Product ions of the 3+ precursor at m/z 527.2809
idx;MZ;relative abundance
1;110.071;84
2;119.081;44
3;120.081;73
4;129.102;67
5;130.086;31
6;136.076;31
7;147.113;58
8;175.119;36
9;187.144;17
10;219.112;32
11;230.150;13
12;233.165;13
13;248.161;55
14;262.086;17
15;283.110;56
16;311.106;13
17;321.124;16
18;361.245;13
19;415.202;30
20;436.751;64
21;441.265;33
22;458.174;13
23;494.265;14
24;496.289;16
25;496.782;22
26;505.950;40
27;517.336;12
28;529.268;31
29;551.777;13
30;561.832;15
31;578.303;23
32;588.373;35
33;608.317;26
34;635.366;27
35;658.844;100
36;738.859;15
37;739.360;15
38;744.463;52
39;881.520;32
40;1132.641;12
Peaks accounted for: y1 +K 147.11, y2 +T 248.16, y3 +I 361.25, y5 +GV 517.34, y6 +A 588.37, y8 +GV 744.46, y9 +H 881.52, y9++ 441.27, y11++ +IQ 561.83, y12++ +F 635.37, b2 +M(ox)Y 311.11, b3 +F 458.17, y1-H2O 129.10, y1-NH3 130.09, y2-H2O 230.15, y10-H2O++ 496.29, y10-NH3++ 496.78, a2 283.11, p-CH4SO+++ 505.95, imm H 110.07, imm F 120.08, imm Y 136.08
Proposed sequence: M(ox)YFIQHGVAGVITK - very strong, 99%
Elemental formula: C73H114N18O19S
Monoisotopic mass: 1578.8228 Da
Explained intensity: 60%
Bonds covered: 9 of 13
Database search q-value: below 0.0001
Neutral mass: 1578.821 Da

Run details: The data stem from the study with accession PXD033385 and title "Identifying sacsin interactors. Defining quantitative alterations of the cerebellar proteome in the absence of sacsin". Species listed for the study: Homo sapiens and Mus musculus. Sample details: strain: C57BL/6; material: cerebellum; genotype: Sacs knockout; extract: whole tissue lysate (8 M urea); method: Orbitrap Exploris 480. Digestion of the proteins employed trypsin. Fragmentation method: HCD.